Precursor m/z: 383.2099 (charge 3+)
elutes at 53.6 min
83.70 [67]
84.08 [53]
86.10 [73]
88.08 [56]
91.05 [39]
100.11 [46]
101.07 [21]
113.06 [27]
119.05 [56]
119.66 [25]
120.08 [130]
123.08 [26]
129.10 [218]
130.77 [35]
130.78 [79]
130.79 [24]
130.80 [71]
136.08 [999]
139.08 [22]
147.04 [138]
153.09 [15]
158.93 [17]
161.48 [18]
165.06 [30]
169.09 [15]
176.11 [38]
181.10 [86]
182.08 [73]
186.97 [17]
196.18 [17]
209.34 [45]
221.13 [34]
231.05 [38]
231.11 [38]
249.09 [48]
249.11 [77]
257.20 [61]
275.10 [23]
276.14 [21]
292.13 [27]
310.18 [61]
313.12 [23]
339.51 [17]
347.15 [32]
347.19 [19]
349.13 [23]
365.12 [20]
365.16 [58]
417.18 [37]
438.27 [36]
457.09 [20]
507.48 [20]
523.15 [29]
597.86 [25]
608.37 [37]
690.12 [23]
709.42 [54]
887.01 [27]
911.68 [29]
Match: YQFTGIKKY
Confidence in the match: firm, 99%
Next best: none
PTMs: none | Chemical formula: C56H82N12O14 | Bonds covered: 6 of 8 | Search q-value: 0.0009 | Precursor neutral mass: 1146.608 Da | Residues the ladder does not order: Y1-Q2, G5-I6
Fragment ions:
imm K-NH3 84.08
imm L/I 86.10
imm Q 101.07
imm F 120.08
imm Y 136.08
y1 182.08
int(KK) 257.20
b2-NH3 275.10
int(QF) 276.14
b2 292.13
y2 310.18
y3 438.27
y5 608.37
y6 709.42

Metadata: organism=Homo sapiens. Conditions of this sample: material: leukemic blasts; clinical group: acute myeloid leukemia; extract: MHC class I peptides. Protease digestion: not performed. The mass spectrometer used for acquisition was Q Exactive HF.